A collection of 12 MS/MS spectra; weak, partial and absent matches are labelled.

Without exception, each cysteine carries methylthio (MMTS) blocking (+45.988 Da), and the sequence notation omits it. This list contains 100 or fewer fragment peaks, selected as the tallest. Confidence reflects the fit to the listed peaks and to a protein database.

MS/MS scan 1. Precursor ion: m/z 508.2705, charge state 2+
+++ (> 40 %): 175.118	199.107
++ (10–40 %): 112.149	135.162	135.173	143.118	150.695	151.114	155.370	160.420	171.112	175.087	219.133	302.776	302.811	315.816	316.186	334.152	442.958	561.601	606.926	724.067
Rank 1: none found

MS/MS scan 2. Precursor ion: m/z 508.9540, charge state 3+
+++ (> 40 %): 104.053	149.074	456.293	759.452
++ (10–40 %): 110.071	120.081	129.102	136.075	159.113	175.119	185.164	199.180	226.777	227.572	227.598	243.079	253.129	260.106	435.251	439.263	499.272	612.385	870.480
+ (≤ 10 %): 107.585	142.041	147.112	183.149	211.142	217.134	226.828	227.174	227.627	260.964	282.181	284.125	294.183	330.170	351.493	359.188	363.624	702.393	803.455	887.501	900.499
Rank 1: LLDSVPPTAISHFK [75%]
Assignments:
147.112  y1
294.183  y2
702.393  y6
803.455  y7
900.499  y8
499.272  y9^2
227.174  b2
129.102  y1-H2O
199.180  a2
110.071  Imm-H
120.081  Imm-F

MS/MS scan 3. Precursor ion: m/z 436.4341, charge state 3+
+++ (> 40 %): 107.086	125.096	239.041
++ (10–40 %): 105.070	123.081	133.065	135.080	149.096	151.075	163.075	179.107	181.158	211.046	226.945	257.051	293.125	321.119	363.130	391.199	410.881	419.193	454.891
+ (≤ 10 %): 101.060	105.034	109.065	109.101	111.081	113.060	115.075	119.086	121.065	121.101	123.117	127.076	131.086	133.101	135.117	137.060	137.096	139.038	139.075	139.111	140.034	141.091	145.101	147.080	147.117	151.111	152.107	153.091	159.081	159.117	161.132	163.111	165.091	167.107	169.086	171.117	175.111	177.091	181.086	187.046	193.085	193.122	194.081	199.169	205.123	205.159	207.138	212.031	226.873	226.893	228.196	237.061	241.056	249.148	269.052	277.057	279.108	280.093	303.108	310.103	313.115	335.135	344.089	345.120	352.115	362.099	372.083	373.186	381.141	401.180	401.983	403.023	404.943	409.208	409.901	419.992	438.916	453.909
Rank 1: unknown

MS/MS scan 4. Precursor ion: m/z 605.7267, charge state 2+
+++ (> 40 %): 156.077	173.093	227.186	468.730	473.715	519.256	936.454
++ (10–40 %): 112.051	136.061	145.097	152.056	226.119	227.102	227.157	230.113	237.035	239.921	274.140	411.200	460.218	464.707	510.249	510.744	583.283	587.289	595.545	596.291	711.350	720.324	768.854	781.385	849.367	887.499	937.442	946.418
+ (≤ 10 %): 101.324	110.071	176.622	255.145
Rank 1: DCPESQNSER [70%]
Assignments:
720.324  y6
849.367  y7
946.418  y8
473.715  y8^2
464.707  y8-H2O^2
237.035  a2

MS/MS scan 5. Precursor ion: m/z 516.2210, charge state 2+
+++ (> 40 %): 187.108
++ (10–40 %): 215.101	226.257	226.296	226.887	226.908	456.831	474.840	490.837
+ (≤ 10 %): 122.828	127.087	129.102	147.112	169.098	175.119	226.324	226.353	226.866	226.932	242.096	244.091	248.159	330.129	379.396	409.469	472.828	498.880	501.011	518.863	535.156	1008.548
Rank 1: no peptide assigned

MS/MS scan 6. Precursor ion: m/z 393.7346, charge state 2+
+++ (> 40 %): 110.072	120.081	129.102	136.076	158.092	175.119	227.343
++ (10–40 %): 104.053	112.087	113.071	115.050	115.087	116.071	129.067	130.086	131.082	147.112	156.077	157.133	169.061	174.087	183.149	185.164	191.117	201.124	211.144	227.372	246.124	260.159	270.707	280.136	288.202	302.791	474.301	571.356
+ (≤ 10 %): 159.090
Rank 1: not identified

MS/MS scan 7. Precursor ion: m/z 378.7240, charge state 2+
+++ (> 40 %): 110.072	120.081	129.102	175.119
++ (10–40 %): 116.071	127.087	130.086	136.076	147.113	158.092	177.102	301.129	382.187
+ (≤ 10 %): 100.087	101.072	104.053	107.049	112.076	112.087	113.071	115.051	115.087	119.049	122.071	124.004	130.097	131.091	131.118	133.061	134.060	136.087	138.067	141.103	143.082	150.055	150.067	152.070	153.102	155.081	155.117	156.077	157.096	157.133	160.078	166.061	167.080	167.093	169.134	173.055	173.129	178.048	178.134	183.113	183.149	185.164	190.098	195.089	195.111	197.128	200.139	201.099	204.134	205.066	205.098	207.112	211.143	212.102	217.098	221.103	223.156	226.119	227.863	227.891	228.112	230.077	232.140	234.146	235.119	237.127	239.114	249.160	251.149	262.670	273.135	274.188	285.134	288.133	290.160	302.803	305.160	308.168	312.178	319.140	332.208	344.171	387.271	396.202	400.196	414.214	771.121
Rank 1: unknown

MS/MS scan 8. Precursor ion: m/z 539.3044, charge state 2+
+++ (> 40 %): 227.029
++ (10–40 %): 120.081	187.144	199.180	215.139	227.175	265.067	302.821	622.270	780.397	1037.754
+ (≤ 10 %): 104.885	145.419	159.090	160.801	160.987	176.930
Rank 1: ILAPYLEMK [70%]
Assignments:
780.397  y6
227.175  b2
199.180  a2

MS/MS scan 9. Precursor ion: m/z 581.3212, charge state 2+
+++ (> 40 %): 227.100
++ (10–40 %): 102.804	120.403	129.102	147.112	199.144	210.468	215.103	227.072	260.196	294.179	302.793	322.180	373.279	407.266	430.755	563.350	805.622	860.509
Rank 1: VDSPTVTTTLK [90%]
Modified residues: none
Intensity explained: 35%
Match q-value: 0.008
Species: Homo sapiens
Assignments:
147.112  y1
260.196  y2
563.350  y5
860.509  y8
430.755  y8^2
215.103  b2
129.102  y1-H2O

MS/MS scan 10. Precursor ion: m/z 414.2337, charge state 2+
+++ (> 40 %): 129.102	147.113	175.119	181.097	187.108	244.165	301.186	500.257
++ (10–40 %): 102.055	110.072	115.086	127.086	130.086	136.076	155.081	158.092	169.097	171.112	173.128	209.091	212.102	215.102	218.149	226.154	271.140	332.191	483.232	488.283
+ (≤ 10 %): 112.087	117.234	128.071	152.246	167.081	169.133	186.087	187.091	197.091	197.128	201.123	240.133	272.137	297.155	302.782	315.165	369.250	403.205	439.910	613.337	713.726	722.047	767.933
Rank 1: unknown

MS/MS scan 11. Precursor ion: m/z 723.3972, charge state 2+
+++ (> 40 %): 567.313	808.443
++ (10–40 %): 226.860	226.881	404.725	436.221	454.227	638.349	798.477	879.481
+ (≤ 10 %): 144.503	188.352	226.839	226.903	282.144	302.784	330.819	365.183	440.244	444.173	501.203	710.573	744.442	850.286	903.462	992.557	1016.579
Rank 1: not identified

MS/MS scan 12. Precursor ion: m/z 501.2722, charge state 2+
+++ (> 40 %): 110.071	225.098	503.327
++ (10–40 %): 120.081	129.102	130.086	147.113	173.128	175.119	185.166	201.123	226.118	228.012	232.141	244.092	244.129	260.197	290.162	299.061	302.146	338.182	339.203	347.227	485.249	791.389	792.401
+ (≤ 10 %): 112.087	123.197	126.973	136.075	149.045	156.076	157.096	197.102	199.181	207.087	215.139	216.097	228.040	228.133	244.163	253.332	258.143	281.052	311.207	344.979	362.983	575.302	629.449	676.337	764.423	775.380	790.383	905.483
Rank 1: no peptide assigned

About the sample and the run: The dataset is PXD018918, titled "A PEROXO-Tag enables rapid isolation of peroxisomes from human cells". Sampled organism(s): Homo sapiens. Proteins were digested with trypsin. Tandem mass spectra were obtained on Q Exactive HF-X.